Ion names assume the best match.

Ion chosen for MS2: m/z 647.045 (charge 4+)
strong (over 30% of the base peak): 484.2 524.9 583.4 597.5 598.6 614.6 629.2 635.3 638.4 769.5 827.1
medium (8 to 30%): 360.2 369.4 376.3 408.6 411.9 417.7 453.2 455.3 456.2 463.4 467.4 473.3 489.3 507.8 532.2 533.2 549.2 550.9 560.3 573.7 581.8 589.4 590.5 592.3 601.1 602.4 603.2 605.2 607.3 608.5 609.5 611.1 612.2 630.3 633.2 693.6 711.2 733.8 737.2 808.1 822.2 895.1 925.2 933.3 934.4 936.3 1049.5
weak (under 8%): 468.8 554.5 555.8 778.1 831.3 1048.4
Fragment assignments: y6+ 638.4; y8+ +PS 822.2; y8++ 411.9; y10+ +PE 1048.4; y10++ 524.9; y11++ +A 560.3; y16++ 827.1; y18++ +PV 925.2; b13++ 769.5; y16-H3PO4++ 778.1; a2+ 360.2; b12++ or y14-H2O++ 733.8; b7+ or y9-H2O+ 933.3
Top hit: [TMT6plex]-SAM[Oxidation]DSPVPASMFAPEPSS[Phospho]PGAAR
Estimated confidence: 75%
Alternatives: [TMT6plex]-SAM[Oxidation]DSPVPASMFAPEPS[Phospho]SPGAAR, probability 10%
The fragments leave the site open.
From protein: GTP-binding protein 1 (GTPBP1, O00178) | Residues: 8-30 | Organism: Homo sapiens

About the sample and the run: The analysed material came from Homo sapiens. Recorded for this sample: strain: HEK293T; material: cells; extract: phosphopeptide enrichment (Fe-NTA); fraction: 5. Digestion protease: trypsin. Mass spectrometer: Orbitrap Fusion Lumos. Fragmentation method: CID. Fragment m/z values are accurate only to about 0.5.